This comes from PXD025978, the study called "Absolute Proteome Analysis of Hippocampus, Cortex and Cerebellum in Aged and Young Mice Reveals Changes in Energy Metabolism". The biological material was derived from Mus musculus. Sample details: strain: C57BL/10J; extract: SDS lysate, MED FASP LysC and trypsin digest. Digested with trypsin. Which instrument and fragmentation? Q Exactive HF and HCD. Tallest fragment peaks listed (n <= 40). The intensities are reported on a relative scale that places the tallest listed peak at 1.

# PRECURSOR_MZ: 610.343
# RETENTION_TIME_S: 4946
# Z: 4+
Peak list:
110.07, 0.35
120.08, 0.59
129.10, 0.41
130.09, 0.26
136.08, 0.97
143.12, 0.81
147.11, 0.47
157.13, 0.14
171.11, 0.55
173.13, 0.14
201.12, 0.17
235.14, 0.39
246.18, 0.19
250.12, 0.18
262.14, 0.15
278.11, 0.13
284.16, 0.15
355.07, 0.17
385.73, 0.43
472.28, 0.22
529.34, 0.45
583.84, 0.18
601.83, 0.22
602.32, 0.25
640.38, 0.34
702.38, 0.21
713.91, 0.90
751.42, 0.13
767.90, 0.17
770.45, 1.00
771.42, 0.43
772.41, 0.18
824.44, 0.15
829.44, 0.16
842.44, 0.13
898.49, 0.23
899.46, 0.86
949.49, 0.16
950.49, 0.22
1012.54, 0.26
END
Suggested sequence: GITRLDDQIFLNRNPGVPSVVK
ID confidence: 0.90
Modifications: none
Molecular formula: C108H180N32O32
Calculated monoisotopic mass: 2437.3441 Da
Matched intensity: 56%
Cleavages seen: 9 of 21
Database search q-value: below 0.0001
Protein: Regulatory-associated protein of mTOR (Rptor, Q8K4Q0)
Position in protein: 1009-1030
Taxon: Mus musculus
Observed mass: 2437.343 Da
Residues whose order the peaks leave open: G1-I2, T3-Q8, N12-V17, P18-S19
Explained peaks: 120.08 imm F, 129.10 y1-H2O, 130.09 y1-NH3, 143.12 a2, 147.11 y1, 171.11 b2, 173.13 y3 2+, 246.18 y2, 284.16 internal VPS, 529.34 y5, 583.84 y11 2+, 640.38 y12 2+, 713.91 y13 2+, 770.45 y14 2+, 899.46 b8, 1012.54 b9